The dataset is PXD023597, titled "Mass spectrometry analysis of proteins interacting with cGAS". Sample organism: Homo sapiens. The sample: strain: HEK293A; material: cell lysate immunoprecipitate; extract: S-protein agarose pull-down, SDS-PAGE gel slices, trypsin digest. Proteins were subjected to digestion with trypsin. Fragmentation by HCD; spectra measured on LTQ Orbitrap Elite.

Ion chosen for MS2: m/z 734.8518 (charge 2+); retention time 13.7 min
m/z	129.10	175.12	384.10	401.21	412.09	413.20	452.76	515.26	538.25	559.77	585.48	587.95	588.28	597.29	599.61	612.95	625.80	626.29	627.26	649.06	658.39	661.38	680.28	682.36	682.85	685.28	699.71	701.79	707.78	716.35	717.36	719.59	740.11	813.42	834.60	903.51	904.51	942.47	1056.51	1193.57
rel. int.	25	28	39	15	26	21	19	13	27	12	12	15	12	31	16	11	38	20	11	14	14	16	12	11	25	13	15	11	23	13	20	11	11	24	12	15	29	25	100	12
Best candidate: (cam)-AFHNEAQVNPER - 65%; or AFH(cam)NEAQVNPER - 10%; or something else - 25%
These differ only in where the modification sits.
Peak annotations under the best match: 1056.51 -> y9; 597.29 -> y10++; 175.12 -> y1; 942.47 -> y8; 813.42 -> y7; 413.20 -> b3; 401.21 -> y3; 515.26 -> y4; 1193.57 -> y10; 588.28 -> y10-H2O++